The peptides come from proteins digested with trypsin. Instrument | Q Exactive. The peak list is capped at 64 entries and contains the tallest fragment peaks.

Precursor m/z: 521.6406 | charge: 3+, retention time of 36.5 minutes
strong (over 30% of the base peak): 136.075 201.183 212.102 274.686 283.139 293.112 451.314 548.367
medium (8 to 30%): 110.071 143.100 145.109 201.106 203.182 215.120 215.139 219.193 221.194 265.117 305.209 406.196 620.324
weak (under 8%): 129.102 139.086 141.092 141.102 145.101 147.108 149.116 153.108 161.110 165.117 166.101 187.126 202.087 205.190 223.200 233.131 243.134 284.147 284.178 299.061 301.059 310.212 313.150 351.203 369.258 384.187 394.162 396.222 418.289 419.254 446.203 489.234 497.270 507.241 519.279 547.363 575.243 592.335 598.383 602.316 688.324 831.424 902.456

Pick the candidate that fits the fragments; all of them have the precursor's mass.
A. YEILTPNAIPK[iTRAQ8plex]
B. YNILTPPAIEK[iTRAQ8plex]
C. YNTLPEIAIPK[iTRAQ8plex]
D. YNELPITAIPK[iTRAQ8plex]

The answer is A. Matched fragment ions of the b and y series: 9 for A, 1 for B, 5 for C and 5 for D.

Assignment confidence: 99%
Annotation: {"imm Y": 136.075, "int PN": 212.102, "int LT": 215.139, "int EI": 243.134, "a2": 265.117, "y2^2": 274.686, "int PNA": 283.139, "b2": 293.112, "intact tag": 305.209, "int TPN": 313.150, "int TPNA": 384.187, "int PNAI": 396.222, "b3": 406.196, "y1": 451.314, "b4": 519.279, "y2": 548.367, "b5-18": 602.316, "b5": 620.324, "b7": 831.424, "b8": 902.456}